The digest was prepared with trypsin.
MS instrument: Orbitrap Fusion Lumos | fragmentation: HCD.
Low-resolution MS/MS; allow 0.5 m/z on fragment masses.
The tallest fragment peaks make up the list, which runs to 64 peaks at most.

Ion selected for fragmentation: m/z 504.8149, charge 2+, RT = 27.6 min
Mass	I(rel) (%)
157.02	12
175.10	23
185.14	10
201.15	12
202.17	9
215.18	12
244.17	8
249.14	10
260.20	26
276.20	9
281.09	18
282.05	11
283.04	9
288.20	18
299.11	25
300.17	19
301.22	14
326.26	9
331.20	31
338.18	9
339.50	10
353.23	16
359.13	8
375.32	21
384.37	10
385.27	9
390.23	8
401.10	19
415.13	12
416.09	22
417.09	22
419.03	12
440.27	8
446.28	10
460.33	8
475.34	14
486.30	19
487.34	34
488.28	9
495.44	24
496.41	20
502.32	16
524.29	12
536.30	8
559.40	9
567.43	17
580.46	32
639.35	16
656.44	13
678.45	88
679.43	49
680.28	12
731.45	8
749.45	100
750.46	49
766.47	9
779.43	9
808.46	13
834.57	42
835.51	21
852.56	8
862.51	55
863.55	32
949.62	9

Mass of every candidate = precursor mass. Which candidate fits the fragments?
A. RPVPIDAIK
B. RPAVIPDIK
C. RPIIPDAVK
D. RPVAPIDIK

The answer is A, RPVPIDAIK. b and y ions that find a matching peak: 13 for A, 5 for B, 2 for C and 9 for D.

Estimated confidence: 0.99
Fragment annotation: {"y(2)": 260.20, "y(3)": 331.20, "y(4)": 446.28, "y(5)": 559.40, "y(6)": 656.44, "y(8)": 852.56, "b(3)": 353.23, "b(6)": 678.45, "b(7)": 749.45, "b(8)": 862.51, "y(6)-NH3": 639.35, "b(7)-H2O": 731.45, "b(6)+i": 679.43, "b(7)+i": 750.46, "b(8)+i": 863.55}